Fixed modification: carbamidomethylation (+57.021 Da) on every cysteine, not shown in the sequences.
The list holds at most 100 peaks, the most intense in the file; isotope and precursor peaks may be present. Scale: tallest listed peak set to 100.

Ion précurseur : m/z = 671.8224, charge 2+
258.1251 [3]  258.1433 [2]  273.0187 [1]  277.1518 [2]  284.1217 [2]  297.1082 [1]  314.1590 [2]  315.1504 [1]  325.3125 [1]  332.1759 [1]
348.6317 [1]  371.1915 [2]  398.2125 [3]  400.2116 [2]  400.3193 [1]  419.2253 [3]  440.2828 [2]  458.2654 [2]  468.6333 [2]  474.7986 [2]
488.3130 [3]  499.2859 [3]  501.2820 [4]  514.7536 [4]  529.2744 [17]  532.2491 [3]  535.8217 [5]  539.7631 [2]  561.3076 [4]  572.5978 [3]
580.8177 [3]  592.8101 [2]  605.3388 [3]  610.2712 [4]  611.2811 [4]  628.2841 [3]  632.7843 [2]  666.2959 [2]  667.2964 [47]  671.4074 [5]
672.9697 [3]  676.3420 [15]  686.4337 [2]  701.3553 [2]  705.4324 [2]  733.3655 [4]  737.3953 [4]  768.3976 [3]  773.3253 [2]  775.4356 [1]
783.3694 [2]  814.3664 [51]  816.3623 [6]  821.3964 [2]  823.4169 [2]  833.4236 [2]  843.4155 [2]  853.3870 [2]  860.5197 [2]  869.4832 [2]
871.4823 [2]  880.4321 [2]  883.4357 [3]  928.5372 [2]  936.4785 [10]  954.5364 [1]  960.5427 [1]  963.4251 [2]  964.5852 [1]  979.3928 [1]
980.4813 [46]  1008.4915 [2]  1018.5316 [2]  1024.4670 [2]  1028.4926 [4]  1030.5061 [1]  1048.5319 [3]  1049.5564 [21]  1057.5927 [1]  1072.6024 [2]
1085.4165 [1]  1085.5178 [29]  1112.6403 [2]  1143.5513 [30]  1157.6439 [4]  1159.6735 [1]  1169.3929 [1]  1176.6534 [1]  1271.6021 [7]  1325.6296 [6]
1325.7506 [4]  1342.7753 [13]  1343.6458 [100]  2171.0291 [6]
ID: AWGK(hib)FGGAFCR
How sure: 90%
Modifications: hydroxyisobutyrylation on K4 | Molecular formula: C62H87N17O15S | Theoretical neutral mass: 1341.6288 Da | Error: +1.1 ppm | Matched intensity: 34% | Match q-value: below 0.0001 | Protein match: Transcriptional regulator protein Pur-beta (Purb, O35295) | Position in protein: 276-286 | Species: Mus musculus | Measured neutral mass: 1341.630 Da | Residues the ladder does not order: G7-F9, C10-R11
Ions assigned: 258.1251 [b2], 315.1504 [b3], 419.2253 [int GK(hib)F], 501.2820 [a4], 514.7536 [y8++], 529.2744 [b4], 610.2712 [y5], 667.2964 [y6], 676.3420 [b5], 733.3655 [b6], 814.3664 [y7], 843.4155 [b8-H2O], 1008.4915 [b9], 1028.4926 [y8], 1085.5178 [y9], 1271.6021 [y10]

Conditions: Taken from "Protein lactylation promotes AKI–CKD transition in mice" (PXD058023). The sample under study is from Mus musculus. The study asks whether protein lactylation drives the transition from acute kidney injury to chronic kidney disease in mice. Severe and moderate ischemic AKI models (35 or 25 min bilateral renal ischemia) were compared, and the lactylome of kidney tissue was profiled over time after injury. Sample details: material: kidney. Digestion was done with trypsin. These spectra were measured on timsTOF Pro. Processing: isotope clusters collapsed and converted to charge 1; other peaks left as measured.